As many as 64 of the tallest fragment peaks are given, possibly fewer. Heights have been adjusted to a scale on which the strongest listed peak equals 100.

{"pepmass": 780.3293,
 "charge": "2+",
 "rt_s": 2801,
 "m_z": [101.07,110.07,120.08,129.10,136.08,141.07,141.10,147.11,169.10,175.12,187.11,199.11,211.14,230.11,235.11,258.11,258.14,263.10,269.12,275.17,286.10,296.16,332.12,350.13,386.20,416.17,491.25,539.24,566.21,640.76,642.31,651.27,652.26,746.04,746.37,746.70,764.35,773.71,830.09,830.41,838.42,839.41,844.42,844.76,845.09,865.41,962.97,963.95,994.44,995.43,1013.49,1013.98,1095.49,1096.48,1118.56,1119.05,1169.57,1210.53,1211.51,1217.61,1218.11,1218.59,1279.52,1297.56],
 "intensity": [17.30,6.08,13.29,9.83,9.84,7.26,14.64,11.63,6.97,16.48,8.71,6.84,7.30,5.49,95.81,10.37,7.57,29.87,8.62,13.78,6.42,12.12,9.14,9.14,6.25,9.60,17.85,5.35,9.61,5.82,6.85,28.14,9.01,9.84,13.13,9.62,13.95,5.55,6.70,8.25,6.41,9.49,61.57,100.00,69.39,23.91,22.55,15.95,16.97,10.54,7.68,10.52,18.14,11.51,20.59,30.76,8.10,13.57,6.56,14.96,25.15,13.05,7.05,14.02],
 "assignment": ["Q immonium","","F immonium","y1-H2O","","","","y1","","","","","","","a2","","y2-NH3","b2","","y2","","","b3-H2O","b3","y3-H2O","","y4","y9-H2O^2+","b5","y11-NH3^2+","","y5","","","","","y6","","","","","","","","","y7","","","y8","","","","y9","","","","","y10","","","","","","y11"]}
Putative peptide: DFSN(deam)TETLC(cam)SEQK
How sure: 99%
Molecular formula: C63H98N16O28S | Intensity explained: 37% | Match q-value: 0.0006 | Protein match: Ubiquitin carboxyl-terminal hydrolase 46 (USP46, P62068) | Observed mass: 1558.644 Da | Order taken from the database: D1-F2, S10-E11

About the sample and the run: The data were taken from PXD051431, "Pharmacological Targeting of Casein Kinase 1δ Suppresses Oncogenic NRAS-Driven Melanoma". Source species: Homo sapiens. Sample conditions: material: cells; treatment: bait: FLAG-S-USP46; extract: tandem affinity purification (anti-FLAG then S-protein). The digest was prepared with trypsin. Mass spectrometer Q Exactive, fragmentation HCD.